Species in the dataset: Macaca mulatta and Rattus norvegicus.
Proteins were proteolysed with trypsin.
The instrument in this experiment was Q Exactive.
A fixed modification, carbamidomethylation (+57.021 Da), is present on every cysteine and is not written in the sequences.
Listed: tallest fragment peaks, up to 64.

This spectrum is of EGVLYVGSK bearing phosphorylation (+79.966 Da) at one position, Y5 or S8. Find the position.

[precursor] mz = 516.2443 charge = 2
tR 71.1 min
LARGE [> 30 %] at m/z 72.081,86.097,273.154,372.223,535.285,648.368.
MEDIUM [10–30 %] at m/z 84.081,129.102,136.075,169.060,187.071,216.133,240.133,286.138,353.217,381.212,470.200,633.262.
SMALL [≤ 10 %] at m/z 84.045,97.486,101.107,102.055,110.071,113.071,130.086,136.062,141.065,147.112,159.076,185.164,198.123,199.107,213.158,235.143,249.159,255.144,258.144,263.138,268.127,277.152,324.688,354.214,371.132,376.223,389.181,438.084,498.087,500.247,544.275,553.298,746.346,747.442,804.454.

The modification sits at S8, so the peptide is EGVLYVGS(ph)K. y3 at 371.132 and y4 at 470.200: consistent with S8, not with Y5.

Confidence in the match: 0.99
Marked peaks: 72.081 -> immonium V, 84.045 -> immonium E-H2O, 84.081 -> immonium K-NH3, 86.097 -> immonium L/I, 101.107 -> immonium K, 102.055 -> a1, 129.102 -> y1-H2O, 130.086 -> y1-NH3, 136.075 -> immonium Y, 147.112 -> y1, 159.076 -> a2, 169.060 -> b2-H2O, 185.164 -> internal VL-CO, 187.071 -> b2, 213.158 -> internal VL, 216.133 -> y2-H3PO4, 235.143 -> internal YV-CO, 249.159 -> internal LY-CO, 258.144 -> a3, 263.138 -> internal YV, 268.127 -> b3-H2O, 273.154 -> y3-H3PO4, 277.152 -> internal LY, 286.138 -> b3, 324.688 -> y6-H3PO4²⁺, 371.132 -> y3, 372.223 -> y4-H3PO4, 376.223 -> internal VLY, 381.212 -> b4-H2O, 470.200 -> y4, 535.285 -> y5-H3PO4, 544.275 -> b5-H2O, 633.262 -> y5, 648.368 -> y6-H3PO4, 746.346 -> y6, 747.442 -> y7-H3PO4, 804.454 -> y8-H3PO4